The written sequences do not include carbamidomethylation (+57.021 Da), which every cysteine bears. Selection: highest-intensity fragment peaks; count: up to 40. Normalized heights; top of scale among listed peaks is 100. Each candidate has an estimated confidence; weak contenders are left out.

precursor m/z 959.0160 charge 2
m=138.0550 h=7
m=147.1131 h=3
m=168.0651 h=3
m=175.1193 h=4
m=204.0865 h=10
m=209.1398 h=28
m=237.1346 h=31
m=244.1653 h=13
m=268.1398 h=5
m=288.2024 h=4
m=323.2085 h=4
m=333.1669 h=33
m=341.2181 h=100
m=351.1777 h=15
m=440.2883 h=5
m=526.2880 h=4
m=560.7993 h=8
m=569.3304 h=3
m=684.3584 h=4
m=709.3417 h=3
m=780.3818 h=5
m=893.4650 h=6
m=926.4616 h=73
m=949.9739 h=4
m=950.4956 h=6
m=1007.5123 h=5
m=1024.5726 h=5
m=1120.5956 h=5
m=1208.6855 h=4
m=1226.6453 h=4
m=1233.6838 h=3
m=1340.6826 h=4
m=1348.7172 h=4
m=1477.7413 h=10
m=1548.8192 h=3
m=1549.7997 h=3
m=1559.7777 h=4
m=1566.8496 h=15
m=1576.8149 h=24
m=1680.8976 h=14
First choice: HVNPNFAINLIDEVPPK
Match confidence: 0.99
Mods: none
Matched intensity: 74%
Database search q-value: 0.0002
Taxon: Psylliodes chrysocephalus
Order not shown by the fragments: H1-V2, P4-F6
Matched peaks: 341.2181 y3, 333.1669 b3-H2O, 237.1346 b2, 209.1398 a2, 1576.8149 b14, 351.1777 b3, 1566.8496 y14, 1680.8976 y15, 244.1653 y2, 1477.7413 b13, 560.7993 b10^2, 950.4956 p-NH3^2, 893.4650 b8, 780.3818 b7, 1007.5123 b9, 440.2883 y4, 1120.5956 b10, 1024.5726 y9, 1208.6855 y11, 323.2085 y3-H2O, 684.3584 y6, 1348.7172 b12, 1559.7777 b14-NH3, 709.3417 b6, 1233.6838 b11, 1548.8192 a14, 147.1131 y1, 569.3304 y5

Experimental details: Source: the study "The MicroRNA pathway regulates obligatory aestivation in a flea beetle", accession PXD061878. The sample is from Psylliodes chrysocephalus. Recorded for this sample: material: whole body, adult females (pool of 4). Digest: trypsin. Which instrument and fragmentation? Q Exactive and HCD.